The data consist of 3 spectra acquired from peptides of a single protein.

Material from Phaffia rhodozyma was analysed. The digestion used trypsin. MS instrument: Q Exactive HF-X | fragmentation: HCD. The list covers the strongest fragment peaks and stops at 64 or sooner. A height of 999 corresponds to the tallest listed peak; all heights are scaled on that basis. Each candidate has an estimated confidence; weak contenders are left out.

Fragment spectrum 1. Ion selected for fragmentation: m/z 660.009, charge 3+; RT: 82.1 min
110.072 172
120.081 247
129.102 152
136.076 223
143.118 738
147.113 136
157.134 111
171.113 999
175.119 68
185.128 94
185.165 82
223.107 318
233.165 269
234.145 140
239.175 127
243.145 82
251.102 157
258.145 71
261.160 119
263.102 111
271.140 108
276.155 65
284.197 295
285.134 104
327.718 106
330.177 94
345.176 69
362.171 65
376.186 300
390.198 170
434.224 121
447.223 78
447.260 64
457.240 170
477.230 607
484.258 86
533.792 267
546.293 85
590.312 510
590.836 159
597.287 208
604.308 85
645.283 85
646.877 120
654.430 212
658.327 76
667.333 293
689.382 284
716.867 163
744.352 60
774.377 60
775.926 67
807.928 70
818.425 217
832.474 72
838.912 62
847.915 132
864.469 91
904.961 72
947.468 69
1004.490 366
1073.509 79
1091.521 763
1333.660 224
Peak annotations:
147.11 → y1 +K
276.16 → y2 +E
390.20 → y3 +N
477.23 → y4 +S
590.31 → y5 +L
689.38 → y6 +V
818.43 → y7 +E
947.47 → y8 +E
1004.49 → y9 +G
1091.52 → y10 +S
1333.66 → y11 +K(gg)
667.33 → y11^2
716.87 → y12^2 +V
774.38 → y13^2 +D
847.92 → y14^2 +F
171.11 → b2 +VA
284.20 → b3 +L
546.29 → b5 +FD
129.10 → y1-H2O
258.15 → y2-H2O
1073.51 → y10-H2O
658.33 → y11-H2O^2
838.91 → y14-H2O^2
143.12 → a2
157.13 → AL-CO internal
185.13 → AL internal
233.17 → LF-CO internal
261.16 → LF internal
263.10 → FD internal
330.18 → K(gg)S internal
362.17 → FDV internal
376.19 → LFD internal
447.22 → ALFD internal
457.24 → DVK(gg) internal
604.31 → FDVK(gg) internal
120.08 → Imm-F
First choice: VALFDVK(gg)SGEEVLSNEK (firm)

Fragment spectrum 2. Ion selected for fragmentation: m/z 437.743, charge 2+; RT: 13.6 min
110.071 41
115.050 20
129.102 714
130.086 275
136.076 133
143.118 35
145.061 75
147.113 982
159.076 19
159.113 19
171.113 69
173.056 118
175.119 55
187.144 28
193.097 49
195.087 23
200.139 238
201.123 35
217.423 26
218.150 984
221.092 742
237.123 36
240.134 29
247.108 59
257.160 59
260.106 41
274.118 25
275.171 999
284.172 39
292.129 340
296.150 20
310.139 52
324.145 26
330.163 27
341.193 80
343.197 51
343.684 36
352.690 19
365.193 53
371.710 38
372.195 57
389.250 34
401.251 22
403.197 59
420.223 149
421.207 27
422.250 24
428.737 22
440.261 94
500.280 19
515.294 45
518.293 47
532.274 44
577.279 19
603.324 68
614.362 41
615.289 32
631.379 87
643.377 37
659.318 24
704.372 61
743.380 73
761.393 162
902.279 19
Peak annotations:
147.11 → y1 +K
284.17 → y2 +H
341.19 → y3 +G
440.26 → y4 +V
603.32 → y5 +Y
704.37 → y6 +T
352.69 → y6^2
761.39 → y7 +G
171.11 → b2 +LG
129.10 → y1-H2O
130.09 → y1-NH3
422.25 → y4-H2O
343.68 → y6-H2O^2
743.38 → y7-H2O
372.20 → y7-H2O^2
143.12 → a2
428.74 → p-H2O^2
421.21 → GTYV internal
110.07 → Imm-H
136.08 → Imm-Y
First choice: LGTYVGHK (firm)

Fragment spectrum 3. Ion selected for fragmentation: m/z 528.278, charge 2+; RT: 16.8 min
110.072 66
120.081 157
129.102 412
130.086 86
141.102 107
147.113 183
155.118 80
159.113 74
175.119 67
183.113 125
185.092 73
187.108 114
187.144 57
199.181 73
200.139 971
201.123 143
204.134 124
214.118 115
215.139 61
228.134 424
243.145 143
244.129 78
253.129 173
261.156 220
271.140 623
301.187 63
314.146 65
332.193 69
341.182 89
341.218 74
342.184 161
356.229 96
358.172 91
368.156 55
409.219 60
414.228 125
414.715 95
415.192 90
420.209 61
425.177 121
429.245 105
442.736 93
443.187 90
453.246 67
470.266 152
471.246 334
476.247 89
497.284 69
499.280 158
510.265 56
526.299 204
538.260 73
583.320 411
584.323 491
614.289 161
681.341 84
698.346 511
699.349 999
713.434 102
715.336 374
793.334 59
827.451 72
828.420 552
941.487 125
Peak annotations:
147.11 → y1 +K
204.13 → y2 +G
420.21 → y4 +ES
614.29 → y6 +GH
715.34 → y7 +T
358.17 → y7^2
828.42 → y8 +I
414.72 → y8^2
228.13 → b2 +NI
341.22 → b3 +I
129.10 → y1-H2O
130.09 → y1-NH3
187.11 → y2-NH3
200.14 → a2
409.22 → ITGH internal
425.18 → TGHE internal
110.07 → Imm-H
First choice: NIITGHESGK (firm)
Likely also present: ILKDGPPAGGK, 2+, precursor 526.81. Ions: y3 261.16, y4 332.19, y5 429.25, y6 526.30, y7 583.32, y8 698.35

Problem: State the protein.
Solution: Eukaryotic translation initiation factor 3 subunit I (TIF34, A0A0F7SN73).

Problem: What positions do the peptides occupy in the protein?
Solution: LGTYVGHK (45-52), NIITGHESGK (161-170), VALFDVKSGEEVLSNEK (171-187).

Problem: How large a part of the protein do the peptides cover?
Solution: The peptides include 35 of the 333 residues of the protein (11%).